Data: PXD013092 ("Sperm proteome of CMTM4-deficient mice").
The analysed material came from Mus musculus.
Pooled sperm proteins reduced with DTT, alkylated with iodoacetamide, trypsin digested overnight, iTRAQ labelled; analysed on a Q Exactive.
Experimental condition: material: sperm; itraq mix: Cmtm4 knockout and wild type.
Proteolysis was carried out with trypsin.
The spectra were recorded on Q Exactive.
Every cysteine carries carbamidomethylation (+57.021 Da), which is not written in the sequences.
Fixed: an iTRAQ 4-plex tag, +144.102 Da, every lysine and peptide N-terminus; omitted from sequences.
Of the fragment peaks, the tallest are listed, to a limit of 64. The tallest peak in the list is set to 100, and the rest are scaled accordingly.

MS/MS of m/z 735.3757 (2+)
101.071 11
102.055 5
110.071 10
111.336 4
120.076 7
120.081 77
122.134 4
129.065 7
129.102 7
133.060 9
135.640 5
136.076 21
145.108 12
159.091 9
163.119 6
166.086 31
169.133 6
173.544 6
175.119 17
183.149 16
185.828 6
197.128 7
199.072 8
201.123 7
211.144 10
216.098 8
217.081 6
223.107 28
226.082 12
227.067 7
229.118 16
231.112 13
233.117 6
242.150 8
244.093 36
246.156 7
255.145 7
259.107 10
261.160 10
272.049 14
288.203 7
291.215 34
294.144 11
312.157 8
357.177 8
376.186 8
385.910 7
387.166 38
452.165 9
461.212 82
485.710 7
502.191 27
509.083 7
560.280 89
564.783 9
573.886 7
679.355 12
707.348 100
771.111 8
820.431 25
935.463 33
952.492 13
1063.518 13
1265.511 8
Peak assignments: 707.348 (b5), 560.280 (b4), 461.212 (b3), 120.081 (F immonium), 244.093 (internal-DQ), 935.463 (b7), 166.086 (y1), 223.107 (y2), 820.431 (b6), 229.118 (internal-ID), 1063.518 (b8), 145.108 (tag ion), 679.355 (a5), 101.071 (Q immonium), 294.144 (y3), 261.160 (internal-FI), 357.177 (internal-IDQ), 242.150 (internal-QI), 376.186 (internal-FID), 216.098 (internal-DQ-CO), 201.123 (internal-ID-CO), 129.065 (internal-AG)
Top candidate: SNDVFIDQIAGF [high, 99%]
Modified residues: only the fixed ones | Mass error: +3.3 ppm | Intensity explained: 59% | Backbone bonds with an ion: 9 of 11 | Source protein: Fibrous sheath-interacting protein 2 (Fsip2, A2ARZ3) | Protein's organism: Mus musculus | Observed mass: 1468.737 Da | Specificity: one end was not made by the enzyme | Stretches of unproven order: S1-D3